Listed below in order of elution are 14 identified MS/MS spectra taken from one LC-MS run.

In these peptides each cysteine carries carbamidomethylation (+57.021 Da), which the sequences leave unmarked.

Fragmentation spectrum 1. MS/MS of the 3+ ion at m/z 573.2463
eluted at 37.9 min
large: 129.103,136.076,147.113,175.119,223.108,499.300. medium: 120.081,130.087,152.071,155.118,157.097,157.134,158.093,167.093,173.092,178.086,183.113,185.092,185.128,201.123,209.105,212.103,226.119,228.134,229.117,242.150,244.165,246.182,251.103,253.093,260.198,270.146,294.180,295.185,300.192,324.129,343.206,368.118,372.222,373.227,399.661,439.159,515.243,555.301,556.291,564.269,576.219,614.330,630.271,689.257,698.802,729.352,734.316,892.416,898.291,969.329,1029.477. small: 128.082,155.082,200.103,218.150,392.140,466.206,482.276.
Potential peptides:
1. SYAHDDHYDDPNLR	99%
Mods: none
Precursor neutral mass: 1716.717 Da
Fragment annotation: 136.076: immonium Y | 158.093: y1-17 | 175.119: y1 | 209.105: int(AH) | 212.103: int(PN) | 223.108: a2 | 228.134: int(NL) | 251.103: b2 | 253.093: int(HD) | 324.129: int(AHD) | 439.159: int(AHDD) | 482.276: y4-17 | 499.300: y4 | 515.243: y8(2+) | 614.330: y5 | 630.271: y10(2+) | 689.257: b6 | 698.802: y11(2+) | 729.352: y6 | 734.316: y12(2+) | 892.416: y7 | 1029.477: y8

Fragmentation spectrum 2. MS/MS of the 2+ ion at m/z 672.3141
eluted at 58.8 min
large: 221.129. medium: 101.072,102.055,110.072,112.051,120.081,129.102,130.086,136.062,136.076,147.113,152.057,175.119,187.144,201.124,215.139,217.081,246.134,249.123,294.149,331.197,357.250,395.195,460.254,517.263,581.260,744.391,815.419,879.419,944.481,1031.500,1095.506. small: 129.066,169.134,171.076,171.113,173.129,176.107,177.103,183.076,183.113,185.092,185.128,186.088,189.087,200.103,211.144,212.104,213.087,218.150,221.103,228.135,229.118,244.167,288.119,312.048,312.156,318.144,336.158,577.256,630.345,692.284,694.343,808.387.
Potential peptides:
1. TFSEANLGETM(+15.99)K	99%
Mods: oxidation on M11
Precursor neutral mass: 1342.614 Da
Fragment annotation: 102.055: immonium E | 120.081: immonium F | 129.102: y1-18 | 130.086: y1-17 | 147.113: y1 | 171.113: int(LG) | 186.088: int(AN) | 189.087: int(SE-28) | 217.081: int(SE) | 221.129: a2 | 228.135: int(NL) | 249.123: b2 | 288.119: int(SEA) | 294.149: y2 | 318.144: b3-18 | 331.197: y3-64 | 336.158: b3 | 395.195: y3 | 517.263: y5-64 | 581.260: y5 | 630.345: y6-64 | 694.343: y6 | 744.391: y7-64 | 808.387: y7 | 879.419: y8 | 1031.500: y10-64 | 1095.506: y10

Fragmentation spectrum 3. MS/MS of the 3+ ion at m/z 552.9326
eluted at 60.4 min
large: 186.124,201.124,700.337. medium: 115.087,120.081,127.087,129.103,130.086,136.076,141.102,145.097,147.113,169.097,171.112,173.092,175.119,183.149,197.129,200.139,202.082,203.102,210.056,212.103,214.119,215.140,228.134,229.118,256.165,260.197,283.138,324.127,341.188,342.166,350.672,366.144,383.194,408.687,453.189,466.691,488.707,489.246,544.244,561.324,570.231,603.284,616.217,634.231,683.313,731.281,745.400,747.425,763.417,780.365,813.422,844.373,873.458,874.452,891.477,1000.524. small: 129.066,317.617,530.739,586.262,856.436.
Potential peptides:
1. YM(+15.99)HADPILPNANER	99%
Mods: oxidation on M2
Precursor neutral mass: 1655.776 Da
Fragment annotation: 136.076: immonium Y | 175.119: y1 | 283.138: int(PNA) | 317.617: b5(2+) | 350.672: y6(2+) | 366.144: b6(2+) | 489.246: y4 | 570.231: b5-64 | 586.262: y5-17 | 603.284: y5 | 616.217: b5-18 | 634.231: b5 | 683.313: y6-17 | 700.337: y6 | 731.281: b6 | 780.365: b7-64 | 813.422: y7 | 844.373: b7

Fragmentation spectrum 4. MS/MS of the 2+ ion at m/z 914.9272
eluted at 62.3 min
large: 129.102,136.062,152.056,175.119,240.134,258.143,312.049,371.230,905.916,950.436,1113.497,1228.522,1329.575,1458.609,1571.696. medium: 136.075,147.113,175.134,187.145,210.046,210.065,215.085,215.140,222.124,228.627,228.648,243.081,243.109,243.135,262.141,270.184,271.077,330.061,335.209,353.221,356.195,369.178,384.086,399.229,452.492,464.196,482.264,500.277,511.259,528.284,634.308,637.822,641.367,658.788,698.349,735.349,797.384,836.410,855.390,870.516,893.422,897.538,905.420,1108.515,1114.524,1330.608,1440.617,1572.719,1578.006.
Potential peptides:
1. EKIETDYGGTTGLCER	99%
Mods: only the fixed ones
Precursor neutral mass: 1827.840 Da
Fragment annotation: 136.075: immonium Y | 175.119: y1 | 215.140: int(IE-28) | 240.134: b2-18 | 243.135: int(IE) | 258.143: b2 | 353.221: b3-18 | 371.230: b3 | 464.196: y3 | 482.264: b4-18 | 500.277: b4 | 634.308: y5 | 698.349: b6-18 | 735.349: y6 | 836.410: y7 | 893.422: y8 | 905.916: p-18(2+) | 950.436: y9 | 1113.497: y10 | 1228.522: y11 | 1329.575: y12 | 1440.617: y13-18 | 1458.609: y13 | 1571.696: y14

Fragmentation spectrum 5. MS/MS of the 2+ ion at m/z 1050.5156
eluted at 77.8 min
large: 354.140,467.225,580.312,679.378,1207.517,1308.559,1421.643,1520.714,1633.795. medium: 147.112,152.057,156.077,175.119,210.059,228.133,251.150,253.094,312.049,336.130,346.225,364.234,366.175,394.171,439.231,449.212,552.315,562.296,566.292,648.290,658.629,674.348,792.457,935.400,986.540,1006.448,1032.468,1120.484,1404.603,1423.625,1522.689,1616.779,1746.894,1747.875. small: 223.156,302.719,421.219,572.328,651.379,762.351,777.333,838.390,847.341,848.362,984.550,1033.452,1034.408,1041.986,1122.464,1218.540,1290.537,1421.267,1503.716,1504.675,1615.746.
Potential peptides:
1. TDHLIVLTSNASAEQNCAR	99%
Mods: only the fixed ones
Precursor neutral mass: 2099.017 Da
Fragment annotation: 175.119: y1 | 223.156: int(HL-28) | 251.150: int(HL) | 253.094: int(DH) | 336.130: b3-18 | 354.140: b3 | 364.234: int(HLI) | 366.175: int(DHL) | 439.231: a4 | 449.212: b4-18 | 467.225: b4 | 552.315: a5 | 562.296: b5-18 | 580.312: b5 | 648.290: y5 | 651.379: a6 | 679.378: b6 | 777.333: y6 | 792.457: b7 | 848.362: y7 | 935.400: y8 | 1006.448: y9 | 1041.986: p-17(2+) | 1120.484: y10 | 1207.517: y11 | 1290.537: y12-18 | 1308.559: y12 | 1404.603: y13-17 | 1421.643: y13 | 1520.714: y14 | 1616.779: y15-17 | 1633.795: y15 | 1746.894: y16

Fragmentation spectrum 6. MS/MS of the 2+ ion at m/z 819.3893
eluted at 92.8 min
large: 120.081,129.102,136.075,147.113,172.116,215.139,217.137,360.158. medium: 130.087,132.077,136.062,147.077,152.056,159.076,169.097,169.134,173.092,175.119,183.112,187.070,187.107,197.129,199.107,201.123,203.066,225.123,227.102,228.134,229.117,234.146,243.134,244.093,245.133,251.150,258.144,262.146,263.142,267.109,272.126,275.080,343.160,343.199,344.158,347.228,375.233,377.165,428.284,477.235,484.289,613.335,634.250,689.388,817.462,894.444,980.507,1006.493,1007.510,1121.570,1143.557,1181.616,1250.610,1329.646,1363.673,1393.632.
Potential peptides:
1. MIDASNFM(+15.99)VEHLSK	99%
Mods: oxidation on M8
Precursor neutral mass: 1636.764 Da
Fragment annotation: 120.081: immonium F | 129.102: y1-18 | 130.087: y1-17 | 147.113: y1 | 217.137: a2 | 234.146: y2 | 245.133: b2 | 347.228: y3 | 360.158: b3 | 484.289: y4 | 613.335: y5 | 1006.493: y8 | 1329.646: y12-64 | 1393.632: y12

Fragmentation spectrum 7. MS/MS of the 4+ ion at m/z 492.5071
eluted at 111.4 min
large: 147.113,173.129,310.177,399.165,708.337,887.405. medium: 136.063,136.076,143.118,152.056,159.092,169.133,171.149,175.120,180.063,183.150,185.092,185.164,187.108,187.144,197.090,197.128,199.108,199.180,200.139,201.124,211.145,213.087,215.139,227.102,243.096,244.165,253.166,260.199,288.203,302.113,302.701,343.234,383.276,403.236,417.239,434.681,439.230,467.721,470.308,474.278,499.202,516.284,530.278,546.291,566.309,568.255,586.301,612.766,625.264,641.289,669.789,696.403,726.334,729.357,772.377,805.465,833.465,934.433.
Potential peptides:
1. SLLRLPSEHPEPWDYK	90%
Mods: none
Precursor neutral mass: 1965.999 Da
Fragment annotation: 136.076: immonium Y | 147.113: y1 | 159.092: immonium W | 173.129: a2 | 201.124: b2 | 310.177: y2 | 383.276: int(LLR) | 399.165: int(PWD) | 467.721: y7(2+) | 470.308: b4 | 625.264: int(PEPWD) | 708.337: y5 | 934.433: y7

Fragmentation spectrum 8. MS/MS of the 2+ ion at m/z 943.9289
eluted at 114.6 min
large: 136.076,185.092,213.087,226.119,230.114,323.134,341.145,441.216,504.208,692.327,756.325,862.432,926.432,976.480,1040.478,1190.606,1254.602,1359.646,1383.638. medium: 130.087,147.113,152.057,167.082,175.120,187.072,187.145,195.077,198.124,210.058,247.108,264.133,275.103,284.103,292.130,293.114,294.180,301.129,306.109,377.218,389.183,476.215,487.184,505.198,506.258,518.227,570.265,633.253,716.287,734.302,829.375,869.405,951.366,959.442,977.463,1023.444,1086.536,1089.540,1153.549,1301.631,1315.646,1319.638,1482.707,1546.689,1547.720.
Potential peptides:
1. DPQYETLNGLGEEM(+15.99)FK	99%
Mods: oxidation on M14
Precursor neutral mass: 1885.843 Da
Fragment annotation: 130.087: y1-17 | 136.076: immonium Y | 147.113: y1 | 185.092: a2 | 187.072: int(GE) | 195.077: b2-18 | 198.124: int(PQ-28) | 213.087: b2 | 226.119: int(PQ) | 264.133: int(QY-28) | 275.103: int(YE-18) | 292.130: int(QY) | 293.114: int(YE) | 294.180: y2 | 323.134: b3-18 | 341.145: b3 | 377.218: y3-64 | 389.183: int(PQY) | 441.216: y3 | 476.215: a4 | 487.184: b4-17 | 504.208: b4 | 506.258: y4-64 | 518.227: int(PQYE) | 570.265: y4 | 633.253: b5 | 692.327: y12(2+) | 716.287: b6-18 | 734.302: b6 | 756.325: y6 | 829.375: b7-18 | 862.432: y8-64 | 869.405: y7 | 926.432: y8 | 1023.444: y9-17 | 1040.478: y9 | 1153.549: y10 | 1190.606: y11-64 | 1254.602: y11 | 1319.638: y12-64 | 1383.638: y12 | 1482.707: y13-64 | 1546.689: y13

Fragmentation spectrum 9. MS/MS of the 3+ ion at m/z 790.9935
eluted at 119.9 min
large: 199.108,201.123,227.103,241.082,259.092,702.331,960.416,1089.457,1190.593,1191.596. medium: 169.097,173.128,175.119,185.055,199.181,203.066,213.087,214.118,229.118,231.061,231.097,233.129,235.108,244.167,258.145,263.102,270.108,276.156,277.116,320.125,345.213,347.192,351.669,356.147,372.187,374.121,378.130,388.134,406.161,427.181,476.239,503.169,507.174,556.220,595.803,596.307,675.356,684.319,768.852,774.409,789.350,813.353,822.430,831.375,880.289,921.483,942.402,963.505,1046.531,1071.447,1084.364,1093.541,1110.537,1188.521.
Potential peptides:
1. DDFEEEDFGVVEEEPEEAEK	99%
Mods: none
Precursor neutral mass: 2369.959 Da
Fragment annotation: 203.066: a2 | 231.061: b2 | 258.145: y2-18 | 276.156: y2 | 320.125: int(DFG) | 347.192: y3 | 351.669: y6(2+) | 356.147: int(EEP) | 374.121: int(EED) | 378.130: b3 | 388.134: int(EEE) | 406.161: int(FEE) | 427.181: int(PEEA) | 476.239: y4 | 507.174: b4 | 684.319: y6-18 | 702.331: y6 | 813.353: y7-18 | 831.375: y7 | 880.289: b7 | 942.402: y8-18 | 960.416: y8 | 1071.447: y9-18 | 1084.364: b9 | 1089.457: y9 | 1188.521: y10

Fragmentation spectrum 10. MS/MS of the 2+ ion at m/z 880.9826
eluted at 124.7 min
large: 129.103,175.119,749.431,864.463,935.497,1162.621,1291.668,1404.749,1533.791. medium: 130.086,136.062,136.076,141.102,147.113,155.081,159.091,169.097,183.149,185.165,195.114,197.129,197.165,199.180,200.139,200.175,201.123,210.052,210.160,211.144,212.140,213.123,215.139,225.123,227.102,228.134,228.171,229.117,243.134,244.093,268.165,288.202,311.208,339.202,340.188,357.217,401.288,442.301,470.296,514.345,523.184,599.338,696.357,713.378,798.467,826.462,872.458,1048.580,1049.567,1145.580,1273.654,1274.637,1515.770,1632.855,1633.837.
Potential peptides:
1. KVELENIADGQYLLR	99%
Mods: none
Precursor neutral mass: 1759.951 Da
Fragment annotation: 136.076: immonium Y | 175.119: y1 | 200.139: int(NI-28) | 200.175: a2 | 201.123: int(VE-28) | 210.160: b2-18 | 211.144: b2-17 | 215.139: int(EL-28) | 225.123: int(EL-18) | 228.134: int(NI) | 228.171: b2 | 229.117: int(VE) | 243.134: int(EL) | 244.093: int(EN) | 288.202: y2 | 339.202: b3-18 | 340.188: b3-17 | 357.217: b3 | 401.288: y3 | 442.301: a4 | 470.296: b4 | 599.338: b5 | 696.357: b6-17 | 713.378: b6 | 749.431: y6 | 798.467: a7 | 826.462: b7 | 864.463: y7 | 872.458: p-17(2+) | 935.497: y8 | 1048.580: y9 | 1145.580: y10-17 | 1162.621: y10 | 1273.654: y11-18 | 1274.637: y11-17 | 1291.668: y11 | 1404.749: y12 | 1515.770: y13-18 | 1533.791: y13 | 1632.855: y14

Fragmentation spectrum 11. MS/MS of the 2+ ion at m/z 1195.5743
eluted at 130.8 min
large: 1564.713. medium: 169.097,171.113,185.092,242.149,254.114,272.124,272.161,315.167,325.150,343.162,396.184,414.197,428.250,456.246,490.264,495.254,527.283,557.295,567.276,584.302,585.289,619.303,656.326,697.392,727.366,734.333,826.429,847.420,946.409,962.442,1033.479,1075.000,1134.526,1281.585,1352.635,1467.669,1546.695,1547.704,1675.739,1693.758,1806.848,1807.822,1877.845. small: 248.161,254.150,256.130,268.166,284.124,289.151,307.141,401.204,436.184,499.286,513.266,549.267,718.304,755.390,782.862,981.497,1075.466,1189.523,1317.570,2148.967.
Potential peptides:
1. AVAPSSALEPDAFTADLDENQTK	99%
Mods: none
Precursor neutral mass: 2389.134 Da
Fragment annotation: 169.097: int(AP) | 171.113: b2 | 185.092: int(PS) | 242.149: b3 | 248.161: y2 | 254.114: int(PSS-18) | 254.150: int(SAL-18) | 256.130: int(APS) | 268.166: int(VAP) | 272.124: int(PSS) | 272.161: int(SAL) | 284.124: int(PDA) | 343.162: int(APSS) | 401.204: int(SALE) | 456.246: int(PSSAL) | 490.264: y4 | 495.254: b6-18 | 513.266: b6 | 584.302: b7 | 585.289: int(PSSALE) | 619.303: y5 | 697.392: b8 | 734.333: y6 | 782.862: y14(2+) | 826.429: b9 | 847.420: y7 | 962.442: y8 | 1033.479: y9 | 1075.000: y20(2+) | 1134.526: y10 | 1281.585: y11 | 1352.635: y12 | 1467.669: y13 | 1546.695: y14-18 | 1547.704: y14-17 | 1564.713: y14 | 1675.739: y15-18 | 1693.758: y15 | 1806.848: y16 | 2148.967: y20

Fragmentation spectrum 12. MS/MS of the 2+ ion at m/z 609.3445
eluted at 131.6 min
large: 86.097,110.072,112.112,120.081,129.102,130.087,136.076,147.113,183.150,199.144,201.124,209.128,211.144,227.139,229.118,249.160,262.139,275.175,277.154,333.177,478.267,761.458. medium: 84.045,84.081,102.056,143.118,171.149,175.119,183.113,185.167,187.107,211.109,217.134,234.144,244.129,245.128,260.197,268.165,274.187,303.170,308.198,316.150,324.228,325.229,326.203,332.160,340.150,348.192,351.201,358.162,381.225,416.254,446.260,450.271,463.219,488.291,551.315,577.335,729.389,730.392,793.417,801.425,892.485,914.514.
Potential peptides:
1. EVEVPLGTVFK	99%
Mods: none
Precursor neutral mass: 1216.674 Da
Fragment annotation: 84.045: immonium E-18 | 84.081: immonium K-17 | 86.097: immonium L/I | 102.056: a1 | 120.081: immonium F | 129.102: y1-18 | 130.087: y1-17 | 147.113: y1 | 201.124: a2 | 211.109: b2-18 | 229.118: b2 | 268.165: int(PLG) | 277.154: y2-17 | 340.150: b3-18 | 348.192: int(TVF) | 358.162: b3 | 381.225: y7(2+) | 551.315: y5 | 761.458: y7

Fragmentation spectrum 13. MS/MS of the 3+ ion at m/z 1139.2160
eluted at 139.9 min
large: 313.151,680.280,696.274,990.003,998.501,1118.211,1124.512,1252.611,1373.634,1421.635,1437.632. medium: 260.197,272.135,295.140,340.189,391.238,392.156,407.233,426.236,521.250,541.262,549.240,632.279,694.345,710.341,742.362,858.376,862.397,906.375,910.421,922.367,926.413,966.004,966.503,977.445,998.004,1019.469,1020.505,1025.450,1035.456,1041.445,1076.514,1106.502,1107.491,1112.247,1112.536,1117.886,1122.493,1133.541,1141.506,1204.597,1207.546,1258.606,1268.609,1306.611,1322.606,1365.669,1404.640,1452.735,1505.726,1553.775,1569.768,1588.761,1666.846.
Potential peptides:
1. RDNYM(+15.99)PEISTVDPSQLTSIKVDTDTSDMLK	99%
Mods: oxidation on M5
Precursor neutral mass: 3414.626 Da
Fragment annotation: 260.197: y2 | 272.135: b2 | 295.140: int(PSQ-18) | 313.151: int(PSQ) | 340.189: int(PEI) | 391.238: y3 | 426.236: int(PSQL) | 521.250: a4 | 549.240: b4 | 632.279: b5-64 | 694.345: y6 | 696.274: b5 | 858.376: b7-64 | 910.421: y8 | 922.367: b7 | 990.003: y18(2+) | 1025.450: y9 | 1035.456: b8 | 1106.502: y10-18 | 1107.491: y10-17 | 1117.886: p-64(3+) | 1122.493: b9 | 1124.512: y10 | 1133.541: p-17(3+) | 1252.611: y11 | 1258.606: b11-64 | 1322.606: b11 | 1373.634: b12-64 | 1437.632: b12 | 1452.735: y13 | 1553.775: y14 | 1666.846: y15

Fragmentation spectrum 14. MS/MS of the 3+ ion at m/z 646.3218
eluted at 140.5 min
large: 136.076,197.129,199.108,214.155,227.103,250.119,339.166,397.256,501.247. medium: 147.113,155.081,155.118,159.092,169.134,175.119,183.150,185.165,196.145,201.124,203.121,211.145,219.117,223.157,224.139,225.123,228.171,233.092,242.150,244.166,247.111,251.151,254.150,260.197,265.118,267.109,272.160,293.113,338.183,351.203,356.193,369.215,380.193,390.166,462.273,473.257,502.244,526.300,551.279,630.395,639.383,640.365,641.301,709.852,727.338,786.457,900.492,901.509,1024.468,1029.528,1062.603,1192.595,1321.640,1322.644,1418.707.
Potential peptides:
1. QINYPEYENFLEHLK	99%
Mods: none
Precursor neutral mass: 1935.944 Da
Fragment annotation: 136.076: immonium Y | 147.113: y1 | 199.108: int(PE-28) | 214.155: a2 | 223.157: int(HL-28) | 224.139: b2-18 | 225.123: b2-17 | 227.103: int(PE) | 242.150: b2 | 251.151: int(HL) | 260.197: y2 | 265.118: int(EY-28) | 267.109: int(EH) | 293.113: int(EY) | 338.183: b3-18 | 339.166: b3-17 | 356.193: b3 | 380.193: int(LEH) | 390.166: int(YPE) | 397.256: y3 | 501.247: b4-18 | 526.300: y4 | 639.383: y5 | 709.852: y11(2+) | 727.338: b6-18 | 786.457: y6 | 900.492: y7 | 1029.528: y8 | 1192.595: y9 | 1321.640: y10 | 1322.644: y10+i | 1418.707: y11

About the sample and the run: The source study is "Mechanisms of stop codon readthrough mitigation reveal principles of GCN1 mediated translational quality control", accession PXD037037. The study covers Caenorhabditis elegans and Homo sapiens. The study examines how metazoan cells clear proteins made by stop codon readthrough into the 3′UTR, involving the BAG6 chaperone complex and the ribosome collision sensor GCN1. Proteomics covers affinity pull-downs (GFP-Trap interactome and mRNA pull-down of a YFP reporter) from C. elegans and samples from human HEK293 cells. Peptides were generated by digestion with trypsin. Fragmentation by HCD; spectra measured on Q Exactive HF.